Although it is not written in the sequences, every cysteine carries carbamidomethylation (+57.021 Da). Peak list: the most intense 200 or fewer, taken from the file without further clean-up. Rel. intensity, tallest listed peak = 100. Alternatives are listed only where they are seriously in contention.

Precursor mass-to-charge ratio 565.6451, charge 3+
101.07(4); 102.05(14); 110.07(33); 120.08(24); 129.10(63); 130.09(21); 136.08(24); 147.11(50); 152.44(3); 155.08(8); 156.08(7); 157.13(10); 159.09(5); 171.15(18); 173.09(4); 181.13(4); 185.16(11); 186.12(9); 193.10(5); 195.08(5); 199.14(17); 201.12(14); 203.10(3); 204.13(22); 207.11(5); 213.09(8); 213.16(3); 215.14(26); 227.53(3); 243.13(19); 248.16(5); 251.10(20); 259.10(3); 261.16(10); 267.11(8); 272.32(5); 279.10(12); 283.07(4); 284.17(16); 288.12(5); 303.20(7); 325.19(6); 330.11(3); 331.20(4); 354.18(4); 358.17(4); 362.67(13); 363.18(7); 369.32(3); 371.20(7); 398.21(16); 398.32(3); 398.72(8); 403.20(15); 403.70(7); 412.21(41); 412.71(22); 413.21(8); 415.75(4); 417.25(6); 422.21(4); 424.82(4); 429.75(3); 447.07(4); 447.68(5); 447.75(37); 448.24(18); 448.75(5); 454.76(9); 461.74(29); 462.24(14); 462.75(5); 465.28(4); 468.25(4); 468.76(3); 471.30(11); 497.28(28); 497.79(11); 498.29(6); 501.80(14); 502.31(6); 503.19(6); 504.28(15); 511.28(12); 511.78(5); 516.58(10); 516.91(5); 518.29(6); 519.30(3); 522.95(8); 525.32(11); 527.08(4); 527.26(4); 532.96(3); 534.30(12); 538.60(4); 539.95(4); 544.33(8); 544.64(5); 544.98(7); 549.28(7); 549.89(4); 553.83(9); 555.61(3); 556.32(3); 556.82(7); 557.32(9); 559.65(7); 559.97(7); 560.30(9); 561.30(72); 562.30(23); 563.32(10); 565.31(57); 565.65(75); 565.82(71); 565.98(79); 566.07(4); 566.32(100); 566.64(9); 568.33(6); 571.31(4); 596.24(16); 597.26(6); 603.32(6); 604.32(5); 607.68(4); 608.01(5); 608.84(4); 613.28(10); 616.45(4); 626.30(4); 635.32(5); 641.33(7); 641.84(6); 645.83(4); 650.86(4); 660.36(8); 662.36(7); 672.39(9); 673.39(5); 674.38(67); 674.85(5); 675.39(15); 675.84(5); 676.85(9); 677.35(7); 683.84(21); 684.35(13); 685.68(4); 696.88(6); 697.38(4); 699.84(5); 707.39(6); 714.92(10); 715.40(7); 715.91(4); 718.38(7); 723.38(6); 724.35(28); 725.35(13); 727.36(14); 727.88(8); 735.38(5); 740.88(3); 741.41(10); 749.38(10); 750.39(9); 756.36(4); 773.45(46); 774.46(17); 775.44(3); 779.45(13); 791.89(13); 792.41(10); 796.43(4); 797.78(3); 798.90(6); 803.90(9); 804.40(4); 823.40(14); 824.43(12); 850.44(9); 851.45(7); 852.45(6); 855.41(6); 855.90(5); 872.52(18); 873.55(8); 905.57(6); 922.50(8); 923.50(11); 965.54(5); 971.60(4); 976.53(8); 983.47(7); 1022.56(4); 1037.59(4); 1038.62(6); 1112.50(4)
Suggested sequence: M(ox)REYKVVVLGSGGVGK
Confidence: almost certain, 99%
Chemical formula: C74H127N21O22S
Mass error: -3.0 ppm
Cleavages seen: 11 of 15
Precursor neutral mass: 1693.913 Da
Stretches of unproven order: M1-Y4
Marked peaks: 147.11 = y1, 204.13 = y2, 303.20 = y3, 417.25 = y5, 504.28 = y6, 561.30 = y7, 674.38 = y8, 773.45 = y9, 872.52 = y10, 971.60 = y11, 596.24 = b4, 724.35 = b5, 362.67 = b5^2, 823.40 = b6, 412.21 = b6^2, 461.74 = b7^2, 511.28 = b8^2, 696.88 = b13^2, 129.10 = y1-18, 130.09 = y1-17, 186.12 = y2-18, 403.20 = b6-18^2, 559.65 = parent-18^3, 559.97 = parent-17^3, 565.65 = parent^3, 259.10 = internal GSGG, 102.05 = imm(E), 136.08 = imm(Y), 363.18 = b5^2+i, 403.70 = b6-18^2+i, 412.71 = b6^2+i, 413.21 = b6^2+2i, 462.24 = b7^2+i, 462.75 = b7^2+2i, 511.78 = b8^2+i, 562.30 = y7+i, 565.98 = parent^3+i, 566.32 = parent^3+2i, 697.38 = b13^2+i, 725.35 = b5+i

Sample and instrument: organism=Homo sapiens. Digestion of the proteins employed trypsin. Fragmentation = HCD.